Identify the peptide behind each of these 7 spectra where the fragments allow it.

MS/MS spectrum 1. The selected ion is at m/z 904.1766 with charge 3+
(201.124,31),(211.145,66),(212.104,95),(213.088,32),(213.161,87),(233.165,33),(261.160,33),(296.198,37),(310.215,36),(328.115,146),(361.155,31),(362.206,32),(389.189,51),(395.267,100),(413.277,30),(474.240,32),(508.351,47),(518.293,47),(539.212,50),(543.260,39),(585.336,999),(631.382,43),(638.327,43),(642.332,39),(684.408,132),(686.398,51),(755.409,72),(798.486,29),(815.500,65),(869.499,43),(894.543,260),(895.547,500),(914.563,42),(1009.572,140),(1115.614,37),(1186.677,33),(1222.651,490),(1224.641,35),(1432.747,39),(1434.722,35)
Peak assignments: 233.165 is a2, 261.160 is b2, 362.206 is b3, 518.293 is y5, 585.336 is y12-NH3^2, 631.382 is y6, 798.486 is y8-NH3, 815.500 is y8, 914.563 is y9, 1115.614 is b10, 1186.677 is y12
Leading candidate: FITPLLQSTNPALQNSAVALLGNLSK
Conf.: high
Mods: none
Theoretical neutral mass: 2709.5065 Da
Mass error: +0.5 ppm
Intensity explained: 33%
Protein: Plakophilin 1b (pkp1b, E7FBR0)
Protein's organism: Danio rerio

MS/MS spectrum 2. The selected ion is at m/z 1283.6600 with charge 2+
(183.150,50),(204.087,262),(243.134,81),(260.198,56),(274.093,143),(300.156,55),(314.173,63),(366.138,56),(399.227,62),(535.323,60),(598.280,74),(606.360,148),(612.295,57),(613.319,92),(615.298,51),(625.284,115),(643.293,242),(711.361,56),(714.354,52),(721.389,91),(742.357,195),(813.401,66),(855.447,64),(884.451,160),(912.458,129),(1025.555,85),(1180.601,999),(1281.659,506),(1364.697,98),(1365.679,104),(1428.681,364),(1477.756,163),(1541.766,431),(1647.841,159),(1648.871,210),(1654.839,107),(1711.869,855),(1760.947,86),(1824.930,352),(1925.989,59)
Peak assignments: 243.134 is EL internal, 260.198 is y2, 300.156 is b3, 314.173 is DVV internal, 535.323 is y4, 606.360 is y5, 615.298 is a6, 625.284 is b6-H2O, 643.293 is b6, 721.389 is y6, 742.357 is b7, 855.447 is b8, 884.451 is y7, 912.458 is b9, 1025.555 is b10, 1180.601 is y10, 1281.659 is y11, 1428.681 is y12, 1541.766 is y13, 1654.839 is y14, 1711.869 is y15, 1760.947 is y16-CH4SO
Leading candidate: GELEDVVLGLLM(ox)TPAQYDAFQLK
Conf.: very high
Mods: oxidation on M12
Theoretical neutral mass: 2565.3036 Da
Mass error: +0.7 ppm
Intensity explained: 70%
Protein: Annexin A1a isoform X1 (anxa1a, A0A8M3AS99)
Protein's organism: Danio rerio

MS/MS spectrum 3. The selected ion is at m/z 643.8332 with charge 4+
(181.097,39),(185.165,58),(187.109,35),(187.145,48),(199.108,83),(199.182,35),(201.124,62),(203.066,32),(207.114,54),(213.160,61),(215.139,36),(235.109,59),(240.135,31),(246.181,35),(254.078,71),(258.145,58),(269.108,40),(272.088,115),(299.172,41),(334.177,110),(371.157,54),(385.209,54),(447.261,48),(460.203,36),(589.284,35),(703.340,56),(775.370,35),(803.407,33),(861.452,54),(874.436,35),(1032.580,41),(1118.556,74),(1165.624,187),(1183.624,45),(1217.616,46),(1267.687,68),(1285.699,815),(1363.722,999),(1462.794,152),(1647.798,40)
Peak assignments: 299.172 is b3, 703.340 is y11^2, 1647.798 is y13
Leading candidate: NALVSNVNIELYNALHYHM(ox)VNK
Conf.: low

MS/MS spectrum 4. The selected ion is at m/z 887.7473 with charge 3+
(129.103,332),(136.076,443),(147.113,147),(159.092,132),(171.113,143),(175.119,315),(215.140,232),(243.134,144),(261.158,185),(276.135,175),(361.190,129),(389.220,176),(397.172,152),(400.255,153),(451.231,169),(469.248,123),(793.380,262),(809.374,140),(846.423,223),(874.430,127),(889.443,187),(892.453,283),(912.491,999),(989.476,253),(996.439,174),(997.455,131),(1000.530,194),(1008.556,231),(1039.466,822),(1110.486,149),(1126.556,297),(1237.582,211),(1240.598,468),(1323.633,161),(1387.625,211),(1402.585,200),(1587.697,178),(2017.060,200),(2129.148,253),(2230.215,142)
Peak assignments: 129.103 is y1-H2O, 136.076 is imm Y, 147.113 is y1, 397.172 is b4-H2O, 469.248 is y4, 1110.486 is y10, 1402.585 is y12
Leading candidate: EGLDLETIGFAIYEAPDDQDHQGK
Conf.: low

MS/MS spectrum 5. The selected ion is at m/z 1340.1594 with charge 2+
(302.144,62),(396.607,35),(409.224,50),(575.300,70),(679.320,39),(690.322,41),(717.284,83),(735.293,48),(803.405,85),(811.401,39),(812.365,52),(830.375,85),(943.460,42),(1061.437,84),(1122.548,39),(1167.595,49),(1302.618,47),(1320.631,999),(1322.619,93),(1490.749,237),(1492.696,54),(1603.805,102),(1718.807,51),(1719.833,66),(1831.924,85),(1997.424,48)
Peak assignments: 575.300 is y5, 690.322 is y6, 717.284 is b7-H2O, 735.293 is b7, 803.405 is y7, 830.375 is b8-H2O, 943.460 is b9-H2O, 1122.548 is y10, 1302.618 is y12-H2O, 1320.631 is y12, 1490.749 is y14, 1603.805 is y15, 1718.807 is y16, 1831.924 is y17
Leading candidate: TNDATMTILDIGLPTGFDIDEADLK
Conf.: high
Mods: none
Theoretical neutral mass: 2678.2997 Da
Mass error: +1.7 ppm
Intensity explained: 75%
Protein: Complement C3 (c3a.2, Q3MU74)
Protein's organism: Danio rerio

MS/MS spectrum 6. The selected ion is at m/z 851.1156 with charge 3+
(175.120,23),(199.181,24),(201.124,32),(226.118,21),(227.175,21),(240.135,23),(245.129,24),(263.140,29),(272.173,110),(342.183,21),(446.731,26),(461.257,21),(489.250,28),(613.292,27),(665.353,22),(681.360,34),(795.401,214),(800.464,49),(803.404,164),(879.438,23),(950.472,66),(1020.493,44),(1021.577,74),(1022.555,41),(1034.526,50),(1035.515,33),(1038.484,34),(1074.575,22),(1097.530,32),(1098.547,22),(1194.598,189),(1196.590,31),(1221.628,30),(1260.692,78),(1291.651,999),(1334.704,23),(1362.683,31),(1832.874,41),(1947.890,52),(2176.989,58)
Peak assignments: 175.120 is y1, 199.181 is a2, 226.118 is PQ internal, 227.175 is b2, 240.135 is PAA internal, 245.129 is PF internal, 272.173 is y2, 342.183 is PPF internal, 489.250 is PPFF internal, 803.404 is y7, 879.438 is y16^2, 950.472 is y8, 1021.577 is b10, 1097.530 is y9, 1194.598 is y10, 1260.692 is b13, 1291.651 is y11, 1362.683 is y12
Leading candidate: LLPPQTSGLNPAAPPFFPSFAEPR
Conf.: high
Mods: none
Theoretical neutral mass: 2550.3271 Da
Mass error: -0.8 ppm
Intensity explained: 68%
Protein: Uncharacterized protein isoform X1 (LOC100001114, A0AC58ISR3)
Protein's organism: Danio rerio

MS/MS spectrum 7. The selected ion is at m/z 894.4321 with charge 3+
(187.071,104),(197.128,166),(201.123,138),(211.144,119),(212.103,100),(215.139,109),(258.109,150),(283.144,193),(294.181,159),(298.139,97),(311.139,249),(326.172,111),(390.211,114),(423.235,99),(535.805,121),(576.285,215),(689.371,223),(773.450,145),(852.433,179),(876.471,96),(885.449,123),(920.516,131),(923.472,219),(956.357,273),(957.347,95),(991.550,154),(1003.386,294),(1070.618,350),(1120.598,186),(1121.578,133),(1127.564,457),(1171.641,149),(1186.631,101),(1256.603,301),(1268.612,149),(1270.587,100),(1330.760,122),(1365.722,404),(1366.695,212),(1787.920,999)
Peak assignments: 283.144 is a2, 311.139 is b2, 773.450 is y7, 920.516 is y8, 991.550 is y9, 1120.598 is y10
Leading candidate: FYVPPNTGDDGSDPVEAFAQNILSK
Conf.: low

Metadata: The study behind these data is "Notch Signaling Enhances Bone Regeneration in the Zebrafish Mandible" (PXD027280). The sample analysed here came from Danio rerio. Proteins were subjected to digestion with trypsin. Spectra were acquired on Q Exactive HF. Fragment m/z values are singly charged equivalents where a charge could be assigned, and as recorded otherwise.